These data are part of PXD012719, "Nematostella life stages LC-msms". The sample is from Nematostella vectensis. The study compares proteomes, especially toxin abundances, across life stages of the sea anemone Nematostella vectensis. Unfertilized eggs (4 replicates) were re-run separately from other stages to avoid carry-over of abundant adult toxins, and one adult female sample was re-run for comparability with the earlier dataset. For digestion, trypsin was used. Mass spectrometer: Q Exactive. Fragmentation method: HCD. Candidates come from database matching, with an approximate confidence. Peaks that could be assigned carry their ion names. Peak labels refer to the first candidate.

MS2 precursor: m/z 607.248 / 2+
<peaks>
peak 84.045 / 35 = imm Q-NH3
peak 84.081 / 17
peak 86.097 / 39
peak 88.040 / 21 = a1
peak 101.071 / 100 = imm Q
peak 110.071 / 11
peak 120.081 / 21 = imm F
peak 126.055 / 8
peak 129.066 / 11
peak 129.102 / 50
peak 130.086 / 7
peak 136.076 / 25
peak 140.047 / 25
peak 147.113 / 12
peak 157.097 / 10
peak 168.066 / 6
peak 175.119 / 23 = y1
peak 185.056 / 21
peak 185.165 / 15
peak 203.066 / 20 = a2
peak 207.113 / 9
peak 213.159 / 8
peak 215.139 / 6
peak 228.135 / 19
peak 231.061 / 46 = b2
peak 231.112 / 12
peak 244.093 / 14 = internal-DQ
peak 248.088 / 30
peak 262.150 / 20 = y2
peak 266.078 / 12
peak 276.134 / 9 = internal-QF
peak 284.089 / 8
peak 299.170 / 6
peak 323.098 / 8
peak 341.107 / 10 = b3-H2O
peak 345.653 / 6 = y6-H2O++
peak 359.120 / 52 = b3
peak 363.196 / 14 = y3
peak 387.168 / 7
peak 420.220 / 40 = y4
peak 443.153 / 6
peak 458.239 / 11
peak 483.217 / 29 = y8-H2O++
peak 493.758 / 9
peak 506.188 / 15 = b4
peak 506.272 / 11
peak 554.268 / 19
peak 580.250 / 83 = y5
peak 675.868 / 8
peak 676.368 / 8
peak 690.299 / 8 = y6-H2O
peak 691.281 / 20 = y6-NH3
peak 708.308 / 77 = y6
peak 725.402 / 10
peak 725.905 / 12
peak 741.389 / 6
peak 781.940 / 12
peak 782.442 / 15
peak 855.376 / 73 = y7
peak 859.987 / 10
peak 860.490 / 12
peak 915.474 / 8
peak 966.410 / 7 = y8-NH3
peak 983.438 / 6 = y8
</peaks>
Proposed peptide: DDQFQC(cam)GTSR (0.99)
Modified residues: carbamidomethylation on C6
Calculated monoisotopic mass: 1212.4830 Da
Intensity explained: 58%
Cleavages seen: 8 of 9
Source protein: Uncharacterized protein (NEMVEDRAFT_v1g241327, A7RXB7)
Position in protein: 191-200
Organism: Nematostella vectensis